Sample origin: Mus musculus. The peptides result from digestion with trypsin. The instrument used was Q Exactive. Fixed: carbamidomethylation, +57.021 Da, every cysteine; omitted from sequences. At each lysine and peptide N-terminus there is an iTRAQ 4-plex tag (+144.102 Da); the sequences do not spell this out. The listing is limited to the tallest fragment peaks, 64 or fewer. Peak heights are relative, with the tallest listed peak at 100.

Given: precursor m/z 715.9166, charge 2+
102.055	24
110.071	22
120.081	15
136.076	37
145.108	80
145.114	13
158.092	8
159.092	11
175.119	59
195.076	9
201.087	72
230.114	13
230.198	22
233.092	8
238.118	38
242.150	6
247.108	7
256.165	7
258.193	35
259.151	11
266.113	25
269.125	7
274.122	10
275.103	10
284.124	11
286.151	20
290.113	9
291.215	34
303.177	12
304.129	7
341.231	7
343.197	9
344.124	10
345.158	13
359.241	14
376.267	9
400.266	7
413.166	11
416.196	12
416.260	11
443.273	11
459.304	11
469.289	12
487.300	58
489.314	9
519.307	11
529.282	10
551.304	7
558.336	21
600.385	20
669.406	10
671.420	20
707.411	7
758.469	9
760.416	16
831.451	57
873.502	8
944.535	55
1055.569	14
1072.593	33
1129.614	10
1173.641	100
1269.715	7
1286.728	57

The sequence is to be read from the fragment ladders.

The precursor is at m/z 715.9166, its charge is 2+, and its neutral mass is 1429.819 Da.

y ions in order from the C-terminus, measured from water plus a proton (19.018):
y1 175.119: +156.101 = R
y2 303.177: +128.058 = Q
y3 416.260: +113.083 = L/I
y5 558.336: +142.076 = a gap consistent with A + A
y6 671.420: +113.084 = L/I
y7 831.451: +160.031 = C(+57.02)
y9 1072.593: +241.142 = a gap that fits L/I + Q (order open)
y10 1173.641: +101.048 = T
MH+ minus the last y ion: 257.18 = L/I with the terminal +144.10

b series, read from the N-terminus, starting from a proton (1.007):
b1 258.193: +257.186 = L/I with the terminal +144.10
b2 359.241: +101.048 = T
b3 487.300: +128.059 = Q
b4 600.385: +113.085 = L/I
b5 760.416: +160.031 = C(+57.02)
b6 873.502: +113.086 = L/I
b7 944.535: +71.033 = A

Across the two ladders, b 944.535 to the complement of y 416.260: 71.04 = A

Peptide: ITQLCLAAIQR | calculated mass: 1429.820 Da. Note that the steps do not separate L from I.

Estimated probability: 99%
Assignments:
  1173.64 y10
  145.11 cleaved tag
  175.12 y1
  487.30 b3
  831.45 y7
  944.54 b7
  258.19 b1
  1072.59 y9
  230.20 a1
  558.34 y5
  600.39 b4
  671.42 y6
  286.15 y2-NH3
  760.42 b5
  359.24 b2
  1055.57 y9-NH3
  345.16 CLA internal
  230.11 TQ internal
  416.20 CLAA internal
  469.29 b3-H2O
  303.18 y2
  416.26 y3
  459.30 a3
  274.12 LC internal
  343.20 TQL internal
  158.09 y1-NH3
  873.50 b6
  707.41 p-NH3^2
  341.23 b2-H2O
  256.17 LAA internal
  242.15 QL internal